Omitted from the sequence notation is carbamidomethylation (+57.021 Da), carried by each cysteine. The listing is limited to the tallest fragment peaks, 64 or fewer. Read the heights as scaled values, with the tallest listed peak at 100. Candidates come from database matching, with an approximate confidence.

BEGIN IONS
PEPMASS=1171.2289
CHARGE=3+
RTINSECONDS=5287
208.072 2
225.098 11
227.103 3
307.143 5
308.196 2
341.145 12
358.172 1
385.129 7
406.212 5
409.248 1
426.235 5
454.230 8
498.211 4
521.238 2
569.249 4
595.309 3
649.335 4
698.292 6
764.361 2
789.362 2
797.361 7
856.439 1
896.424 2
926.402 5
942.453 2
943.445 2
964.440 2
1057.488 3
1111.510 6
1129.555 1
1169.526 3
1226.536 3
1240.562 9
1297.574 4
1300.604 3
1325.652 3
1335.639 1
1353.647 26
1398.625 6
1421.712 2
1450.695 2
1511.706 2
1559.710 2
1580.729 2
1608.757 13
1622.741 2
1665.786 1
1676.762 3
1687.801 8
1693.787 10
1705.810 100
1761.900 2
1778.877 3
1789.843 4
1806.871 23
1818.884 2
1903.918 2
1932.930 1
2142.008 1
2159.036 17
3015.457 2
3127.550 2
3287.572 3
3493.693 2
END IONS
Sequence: SHCIAEVEKDAIPENLPPLTADFAEDKDVCK - near certain, 99%
Theoretical neutral mass: 3510.6647 Da
Precursor mass error: +0.1 ppm
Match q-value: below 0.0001
Source protein: Albumin (ALB, P02769)
Stretches of unproven order: S1-H2, K9-D10, A24-E25, C30-K31
Annotated peaks:
- 1705.810: y15
- 1353.647: b12
- 1806.871: b16
- 2159.036: y19
- 1608.757: y14
- 341.145: internal PEN
- 225.098: b2
- 1693.787: b15
- 1240.562: b11
- 454.230: internal IPEN
- 1687.801: y15-H2O
- 385.129: b3
- 797.361: b7
- 1398.625: y12
- 698.292: b6
- 1111.510: y9
- 926.402: b8
- 406.212: y3
- 307.143: y2
- 1789.843: b16-NH3
- 649.335: y5
- 498.211: b4
- 569.249: b5
- 1297.574: y11
- 1325.652: a12
- 1676.762: b15-NH3
- 1169.526: b10
- 227.103: internal PE
- 1226.536: y10
- 595.309: internal PPLTAD
- 1778.877: a16
- 3287.572: y29
- 764.361: y6
- 1903.918: b17
- 1511.706: y13
- 1450.695: b13
- 964.440: y8
- 308.196: internal LPP
- 3127.550: y28
- 1818.884: y16
- 521.238: y4
- 1335.639: b12-H2O
- 1932.930: y17
- 1665.786: a15
- 2142.008: y19-NH3

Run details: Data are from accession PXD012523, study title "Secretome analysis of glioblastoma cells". The sample derives from Homo sapiens. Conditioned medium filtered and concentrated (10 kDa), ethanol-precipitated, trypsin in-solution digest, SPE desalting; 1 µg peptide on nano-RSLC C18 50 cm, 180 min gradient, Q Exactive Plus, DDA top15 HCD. Recorded for this sample: strain: LN308 glioblastoma cell line; material: conditioned medium (secretome); medium: serum-free DMEM; extract: ethanol-precipitated proteins, tryptic digest. Protease used: trypsin.